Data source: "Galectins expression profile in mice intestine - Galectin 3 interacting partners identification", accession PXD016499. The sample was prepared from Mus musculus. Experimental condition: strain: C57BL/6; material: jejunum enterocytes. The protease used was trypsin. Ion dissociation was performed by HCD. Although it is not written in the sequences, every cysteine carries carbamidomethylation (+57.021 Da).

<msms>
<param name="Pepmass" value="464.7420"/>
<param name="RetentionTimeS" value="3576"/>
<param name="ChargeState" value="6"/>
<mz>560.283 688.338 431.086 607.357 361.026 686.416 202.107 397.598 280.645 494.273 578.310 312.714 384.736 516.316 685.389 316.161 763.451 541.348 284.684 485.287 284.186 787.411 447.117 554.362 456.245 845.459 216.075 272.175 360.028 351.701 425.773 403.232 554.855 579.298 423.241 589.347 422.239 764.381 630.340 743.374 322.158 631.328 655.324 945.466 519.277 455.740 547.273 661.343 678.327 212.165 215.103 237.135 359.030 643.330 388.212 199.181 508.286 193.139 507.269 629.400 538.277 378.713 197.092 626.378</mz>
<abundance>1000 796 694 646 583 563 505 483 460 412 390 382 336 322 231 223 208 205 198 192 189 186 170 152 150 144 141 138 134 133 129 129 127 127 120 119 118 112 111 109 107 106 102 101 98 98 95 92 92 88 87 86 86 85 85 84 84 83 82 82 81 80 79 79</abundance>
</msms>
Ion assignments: {"y5": 519.28, "y7": 743.37, "y9": 945.47, "y15+++": 547.27, "b3": 388.21, "b6": 661.34, "b8": 845.46, "b8++": 423.24, "b11++": 630.34, "b6-H2O": 643.33, "b7-H2O++": 378.71, "b9-H2O++": 507.27}
Likeliest peptide: LHHVSSLAWLDEHTLVTTSHDASVK, 90%
Modified residues: none; Bond coverage: 8 of 24; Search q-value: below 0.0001; Observed mass: 2782.408 Da; Order taken from the database: L1-H3, V4-S6, L7-A8, W9-L10, E12-V16, S19-H20, D21-K25